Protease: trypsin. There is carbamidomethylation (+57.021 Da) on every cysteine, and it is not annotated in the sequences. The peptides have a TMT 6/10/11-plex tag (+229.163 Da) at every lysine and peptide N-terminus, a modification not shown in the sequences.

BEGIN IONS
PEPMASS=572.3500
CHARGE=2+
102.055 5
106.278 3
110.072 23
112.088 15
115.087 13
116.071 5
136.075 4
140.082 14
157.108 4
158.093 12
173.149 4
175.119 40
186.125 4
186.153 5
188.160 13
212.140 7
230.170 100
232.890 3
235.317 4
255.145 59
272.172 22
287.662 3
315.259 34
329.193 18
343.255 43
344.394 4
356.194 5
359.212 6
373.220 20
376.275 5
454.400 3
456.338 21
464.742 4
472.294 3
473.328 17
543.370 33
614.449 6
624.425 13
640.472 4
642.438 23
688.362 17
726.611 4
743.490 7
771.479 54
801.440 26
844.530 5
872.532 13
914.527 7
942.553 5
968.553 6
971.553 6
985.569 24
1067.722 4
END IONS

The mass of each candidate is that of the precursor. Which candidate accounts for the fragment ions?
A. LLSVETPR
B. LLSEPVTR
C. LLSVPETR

The answer is LLSVETPR, option A. Matched fragment ions of the b and y series: 11 for A, 7 for B and 7 for C.

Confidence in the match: very high
Explained peaks: 175.119 y1, 272.172 y2, 373.220 y3, 688.362 y6, 801.440 y7, 343.255 b1, 456.338 b2, 543.370 b3, 642.438 b4, 771.479 b5, 872.532 b6, 157.108 y1-H2O, 158.093 y1-NH3, 255.145 y2-NH3, 356.194 y3-NH3, 624.425 b4-H2O, 315.259 a1, 743.490 a5, 844.530 a6, 102.055 E immonium, 112.088 R-NH3 immonium, 230.170 tag ion